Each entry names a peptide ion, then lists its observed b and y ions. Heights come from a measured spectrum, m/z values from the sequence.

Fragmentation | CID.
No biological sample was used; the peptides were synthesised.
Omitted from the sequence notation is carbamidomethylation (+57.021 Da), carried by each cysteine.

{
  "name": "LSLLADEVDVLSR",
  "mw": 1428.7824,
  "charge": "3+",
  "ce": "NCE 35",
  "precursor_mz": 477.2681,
  "peaks": [[175.1190, 1, "y1"], [201.1234, 3, "b2"], [237.6554, 10, "y4²⁺"], [262.1510, 5, "y2"], [295.1689, 19, "y5²⁺"], [314.2074, 4, "b3"], [344.7030, 12, "y6²⁺"], [375.2350, 100, "y3"], [409.2243, 10, "y7²⁺"], [427.2915, 14, "b4"], [466.7378, 13, "y8²⁺"], [498.3286, 16, "b5"], [502.2564, 11, "y9²⁺"], [558.7984, 8, "y10²⁺"], [589.3304, 75, "y5"], [613.3555, 13, "b6"], [615.3405, 17, "y11²⁺"], [658.8564, 6, "y12²⁺"], [688.3988, 4, "y6"], [742.3981, 50, "b7"], [841.4666, 14, "b8"], [956.4935, 36, "b9"]]
}

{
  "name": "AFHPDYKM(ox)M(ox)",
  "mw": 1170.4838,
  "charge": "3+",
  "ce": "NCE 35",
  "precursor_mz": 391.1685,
  "peaks": [[166.0532, 4, "y1"], [219.1128, 4, "b2"], [284.6294, 31, "b5²⁺"], [302.6271, 13, "y4²⁺"], [313.0887, 9, "y2"], [356.1717, 27, "b3"], [360.1406, 1, "y5²⁺"], [366.1610, 4, "b6²⁺"], [408.6670, 62, "y6²⁺"], [430.2085, 3, "b7²⁺"], [441.1836, 13, "y3"], [477.1964, 46, "y7²⁺"], [503.7262, 4, "b8²⁺"], [550.7306, 100, "y8²⁺"], [568.2514, 13, "b5"], [604.2469, 9, "y4"], [719.2739, 3, "y5"], [731.3148, 1, "b6"], [816.3267, 19, "y6"], [859.4097, 3, "b7"]]
}

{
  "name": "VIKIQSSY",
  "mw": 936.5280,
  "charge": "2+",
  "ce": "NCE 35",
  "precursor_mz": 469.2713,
  "peaks": [[182.0812, 32, "y1"], [213.1598, 15, "b2"], [269.1132, 5, "y2"], [341.2547, 4, "b3"], [356.1452, 15, "y3"], [363.1951, 4, "y6²⁺"], [378.7343, 13, "b7²⁺"], [419.7371, 6, "y7²⁺"], [454.3388, 100, "b4"], [484.2038, 2, "y4"], [582.3973, 17, "b5"], [597.2878, 10, "y5"], [669.4294, 5, "b6"], [725.3828, 67, "y6"], [756.4614, 32, "b7"], [838.4669, 3, "y7"]]
}

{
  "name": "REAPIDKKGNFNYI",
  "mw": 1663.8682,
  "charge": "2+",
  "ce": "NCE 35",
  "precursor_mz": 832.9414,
  "peaks": [[286.1510, 3, "b2"], [295.1652, 1, "y2"], [357.1881, 5, "b3"], [454.2408, 1, "b4"], [555.3067, 2, "b10²⁺"], [556.2766, 1, "y4"], [567.3250, 12, "b5"], [606.3246, 2, "y10²⁺"], [628.8409, 16, "b11²⁺"], [682.3519, 100, "b6"], [685.8624, 26, "b12²⁺"], [690.3695, 3, "y12²⁺"], [727.3409, 2, "y6"], [754.8908, 3, "y13²⁺"], [767.3940, 76, "b13²⁺"], [810.4468, 25, "b7"], [855.4359, 18, "y7"], [938.5418, 30, "b8"], [983.5309, 57, "y8"], [995.5632, 2, "b9"], [1098.5579, 5, "y9"], [1109.6062, 5, "b10"], [1256.6746, 2, "b11"], [1308.6947, 3, "y11"], [1379.7318, 3, "y12"]]
}

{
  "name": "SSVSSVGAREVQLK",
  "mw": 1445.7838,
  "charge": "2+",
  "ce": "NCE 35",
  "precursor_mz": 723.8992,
  "peaks": [[260.1969, 23, "y2"], [274.1397, 3, "b3"], [361.1718, 3, "b4"], [388.2554, 11, "y3"], [416.2196, 1, "b9²⁺"], [448.2038, 5, "b5"], [450.7667, 5, "y8²⁺"], [480.7409, 3, "b10²⁺"], [487.3239, 26, "y4"], [500.3009, 9, "y9²⁺"], [530.2751, 5, "b11²⁺"], [543.8170, 17, "y10²⁺"], [547.2722, 2, "b6"], [587.3329, 33, "y11²⁺"], [594.3044, 9, "b12²⁺"], [604.2937, 1, "b7"], [616.3665, 13, "y5"], [636.8671, 35, "y12²⁺"], [650.8464, 13, "b13²⁺"], [675.3308, 3, "b8"], [680.3832, 12, "y13²⁺"], [772.4676, 19, "y6"], [831.4319, 15, "b9"], [843.5047, 15, "y7"], [900.5261, 100, "y8"], [960.4745, 48, "b10"], [999.5945, 30, "y9"], [1059.5430, 70, "b11"], [1086.6266, 22, "y10"], [1173.6586, 26, "y11"], [1187.6014, 94, "b12"], [1272.7271, 10, "y12"], [1300.6855, 75, "b13"]]
}

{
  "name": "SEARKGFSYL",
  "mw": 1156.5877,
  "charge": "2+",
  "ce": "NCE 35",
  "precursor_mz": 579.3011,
  "peaks": [[217.0819, 11, "b2"], [288.1190, 2, "b3"], [295.1652, 13, "y2"], [382.1973, 3, "y3"], [388.7061, 4, "b7²⁺"], [432.2221, 5, "b8²⁺"], [435.7452, 2, "y7²⁺"], [444.2201, 10, "b4"], [471.2638, 100, "y8²⁺"], [513.7538, 53, "b9²⁺"], [529.2657, 3, "y4"], [535.7851, 4, "y9²⁺"], [572.3151, 10, "b5"], [629.3365, 8, "b6"], [714.3821, 7, "y6"], [776.4050, 22, "b7"], [863.4370, 12, "b8"], [870.4832, 3, "y7"], [941.5203, 6, "y8"], [1026.5004, 3, "b9"]]
}

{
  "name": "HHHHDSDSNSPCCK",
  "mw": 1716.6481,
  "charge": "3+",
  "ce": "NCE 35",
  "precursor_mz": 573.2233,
  "peaks": [[275.1251, 8, "b2"], [307.1435, 2, "y2"], [332.6386, 7, "b5²⁺"], [412.1840, 3, "b3"], [433.6681, 11, "b7²⁺"], [467.1741, 2, "y3"], [477.1841, 12, "b8²⁺"], [484.1840, 6, "y8²⁺"], [527.7001, 18, "y9²⁺"], [534.2055, 100, "b9²⁺"], [549.2429, 8, "b4"], [564.2269, 54, "y4"], [651.2589, 8, "y5"], [653.7430, 17, "y11²⁺"], [664.2698, 3, "b5"], [706.2632, 4, "b12²⁺"], [722.2725, 16, "y12²⁺"], [765.3018, 1, "y6"], [786.2786, 3, "b13²⁺"], [790.8019, 12, "y13²⁺"], [852.3339, 7, "y7"], [967.3608, 2, "y8"], [1054.3928, 5, "y9"], [1067.4038, 6, "b9"], [1169.4198, 2, "y10"], [1306.4786, 2, "y11"]]
}

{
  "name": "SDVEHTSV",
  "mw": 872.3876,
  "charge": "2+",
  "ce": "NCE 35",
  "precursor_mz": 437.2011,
  "peaks": [[203.0663, 46, "b2"], [205.1183, 7, "y2"], [302.1347, 16, "b3"], [306.1660, 4, "y3"], [335.1456, 1, "b6²⁺"], [336.1716, 17, "y6²⁺"], [378.6616, 20, "b7²⁺"], [393.6851, 3, "y7²⁺"], [431.1772, 2, "b4"], [443.2249, 14, "y4"], [568.2361, 7, "b5"], [572.2675, 48, "y5"], [669.2839, 11, "b6"], [671.3359, 100, "y6"], [756.3159, 52, "b7"], [786.3629, 4, "y7"]]
}